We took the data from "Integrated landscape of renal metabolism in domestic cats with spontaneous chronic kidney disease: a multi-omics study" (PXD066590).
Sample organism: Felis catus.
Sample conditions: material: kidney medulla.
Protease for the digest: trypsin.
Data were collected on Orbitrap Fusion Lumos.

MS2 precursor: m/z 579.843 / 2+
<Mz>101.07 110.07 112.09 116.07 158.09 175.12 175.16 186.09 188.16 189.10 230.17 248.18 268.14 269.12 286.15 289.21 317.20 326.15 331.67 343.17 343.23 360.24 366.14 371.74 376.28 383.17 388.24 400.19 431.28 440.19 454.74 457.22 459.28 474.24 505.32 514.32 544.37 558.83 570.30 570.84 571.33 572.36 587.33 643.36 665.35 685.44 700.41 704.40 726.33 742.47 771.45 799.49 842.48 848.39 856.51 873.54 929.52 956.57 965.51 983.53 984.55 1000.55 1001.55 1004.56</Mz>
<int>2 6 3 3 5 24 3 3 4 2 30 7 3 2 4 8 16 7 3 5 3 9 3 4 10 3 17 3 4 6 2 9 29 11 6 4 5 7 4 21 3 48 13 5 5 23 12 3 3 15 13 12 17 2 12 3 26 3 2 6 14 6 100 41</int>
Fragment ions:
* 175.12 = y1
* 474.24 = y5
* 587.33 = y6
* 700.41 = y7
* 771.45 = y8
* 842.48 = y9
* 317.20 = b1
* 388.24 = b2
* 459.28 = b3
* 572.36 = b4
* 685.44 = b5
* 742.47 = b6
* 799.49 = b7
* 856.51 = b8
* 158.09 = y1-NH3
* 286.15 = y2-NH3
* 343.17 = y3-NH3
* 400.19 = y4-NH3
* 457.22 = y5-NH3
* 570.30 = y6-NH3
* 289.21 = a1
* 360.24 = a2
* 431.28 = a3
* 544.37 = a4
* 570.84 = p-H2O 2+
* 571.33 = p-NH3 2+
* 186.09 = internal GQ
* 101.07 = imm. Q
* 112.09 = imm. R-NH3
* 230.17 = intact tag
Plausible peptides:
#1 (+229.16)-SAALLGGGQR	confident, 99%
Modified residues: a TMT 6/10/11-plex tag on the N-terminus
Chemical formula: C46[13C]4H88N15[15N]O15
Theoretical neutral mass: 1157.6720 Da
Share of listed intensity explained: 55%
Bonds covered: 9 of 9
Organism: Felis catus
Precursor neutral mass: 1157.671 Da